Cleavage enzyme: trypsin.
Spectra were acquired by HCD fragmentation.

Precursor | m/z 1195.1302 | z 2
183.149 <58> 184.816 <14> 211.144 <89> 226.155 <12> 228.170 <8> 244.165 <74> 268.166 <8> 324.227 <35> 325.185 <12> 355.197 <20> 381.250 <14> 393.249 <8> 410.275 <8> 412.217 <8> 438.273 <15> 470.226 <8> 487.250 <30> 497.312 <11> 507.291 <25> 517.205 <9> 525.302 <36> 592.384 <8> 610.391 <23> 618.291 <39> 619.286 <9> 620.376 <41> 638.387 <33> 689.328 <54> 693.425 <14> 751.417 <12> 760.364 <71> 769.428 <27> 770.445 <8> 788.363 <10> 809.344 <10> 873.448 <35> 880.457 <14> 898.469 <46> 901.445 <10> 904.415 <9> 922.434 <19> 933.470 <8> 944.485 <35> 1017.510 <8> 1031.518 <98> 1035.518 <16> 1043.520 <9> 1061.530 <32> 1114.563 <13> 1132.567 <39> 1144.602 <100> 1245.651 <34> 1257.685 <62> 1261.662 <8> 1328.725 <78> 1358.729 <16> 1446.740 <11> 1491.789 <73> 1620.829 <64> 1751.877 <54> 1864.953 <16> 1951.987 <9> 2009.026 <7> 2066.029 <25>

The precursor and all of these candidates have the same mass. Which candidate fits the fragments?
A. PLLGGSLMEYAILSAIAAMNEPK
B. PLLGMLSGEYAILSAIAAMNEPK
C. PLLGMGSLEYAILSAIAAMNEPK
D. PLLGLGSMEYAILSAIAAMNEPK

The answer is A. b and y ions matched: 29 for A, 24 for B, 24 for C and 26 for D.

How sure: 0.99
Peak identities:
y2 244.165
y4 487.250
y5 618.291
y6 689.328
y7 760.364
y8 873.448
y9 944.485
y10 1031.518
y11 1144.602
y12 1257.685
y13 1328.725
y14 1491.789
y15 1620.829
y16 1751.877
y17 1864.953
y18 1951.987
y20 2066.029
b2 211.144
b3 324.227
b4 381.250
b5 438.273
b6 525.302
b7 638.387
b8 769.428
b9 898.469
b10 1061.530
b11 1132.567
b12 1245.651
b13 1358.729
y2-H2O 226.155
y3-H2O 355.197
y4-NH3 470.226
b6-H2O 507.291
b7-H2O 620.376
b8-H2O 751.417
b9-H2O 880.457
b10-H2O 1043.520
b11-H2O 1114.563
a2 183.149
a5 410.275
a7 610.391